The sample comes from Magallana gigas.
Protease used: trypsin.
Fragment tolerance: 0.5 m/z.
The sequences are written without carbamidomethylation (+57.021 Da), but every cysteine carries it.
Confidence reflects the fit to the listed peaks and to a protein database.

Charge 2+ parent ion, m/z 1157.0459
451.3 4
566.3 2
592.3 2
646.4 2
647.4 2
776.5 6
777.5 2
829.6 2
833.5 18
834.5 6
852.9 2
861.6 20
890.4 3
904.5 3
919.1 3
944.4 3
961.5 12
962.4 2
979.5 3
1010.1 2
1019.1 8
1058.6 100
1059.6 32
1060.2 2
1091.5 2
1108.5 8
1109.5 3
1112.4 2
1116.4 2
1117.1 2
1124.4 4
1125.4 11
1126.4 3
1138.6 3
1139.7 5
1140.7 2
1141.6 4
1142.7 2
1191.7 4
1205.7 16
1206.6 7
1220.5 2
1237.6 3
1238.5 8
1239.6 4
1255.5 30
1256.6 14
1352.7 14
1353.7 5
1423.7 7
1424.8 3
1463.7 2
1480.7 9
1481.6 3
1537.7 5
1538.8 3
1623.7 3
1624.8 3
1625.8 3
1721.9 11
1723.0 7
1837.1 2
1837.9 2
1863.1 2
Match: IYAEDPSNAFM[Oxidation]PGAGPLDYLR (prob. 0.99)
PTMs: oxidation on M11 | Molecular formula: C104H153N25O33S | Calculated mass: 2312.0783 Da | Mass error: -0.5 ppm | Explained intensity: 80% | Bonds covered: 11 of 20 | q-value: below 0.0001 | Stretches of unproven order: I1-Y2, A3-E4, P6-N8, P12-G13, G15-L17, Y19-R21
Peaks accounted for: 451.3 is y3, 566.3 is y4, 592.3 is b5, 833.5 is y7, 834.5 is y7 isotope, 861.6 is y16++, 890.4 is b8, 904.5 is y8, 919.1 is y17++, 944.4 is b9-NH3, 961.5 is b9 or y9, 1019.1 is y19++, 1058.6 is y10, 1059.6 is y10 isotope, 1091.5 is b10-NH3, 1108.5 is b10, 1109.5 is b10 isotope, 1205.7 is y11, 1206.6 is y11 isotope, 1237.6 is b11-H2O, 1238.5 is b11-NH3, 1239.6 is b11-NH3 isotope, 1255.5 is b11, 1256.6 is b11 isotope, 1352.7 is y12, 1353.7 is y12 isotope, 1423.7 is y13, 1424.8 is y13 isotope, 1463.7 is b14-NH3, 1480.7 is b14, 1481.6 is b14 isotope, 1721.9 is y16, 1723.0 is y16 isotope